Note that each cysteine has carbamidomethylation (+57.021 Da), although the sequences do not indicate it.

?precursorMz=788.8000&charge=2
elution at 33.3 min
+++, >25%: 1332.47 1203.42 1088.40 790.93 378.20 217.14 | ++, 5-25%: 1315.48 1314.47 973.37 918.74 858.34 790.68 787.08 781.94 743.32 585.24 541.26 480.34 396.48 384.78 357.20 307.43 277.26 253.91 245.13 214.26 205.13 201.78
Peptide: LMEDDDDSDYGSSK 0.99
PTMs: none
Explained intensity: 68%
Backbone bonds with an ion: 8 of 13
Measured neutral mass: 1575.585 Da
What each peak is: 378.20 y4; 541.26 y5 +Y; 743.32 y7 +SD; 858.34 y8 +D; 973.37 y9 +D; 1088.40 y10 +D; 1203.42 y11 +D; 1332.47 y12 +E; 245.13 b2 +LM; 217.14 a2

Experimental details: Origin (species): Homo sapiens. Sample conditions: strain: U87 glioma cell line; genotype: wild type (parental, without EGFRvIII); extract: phosphotyrosine immunoprecipitation. Fragmentation mode: HCD.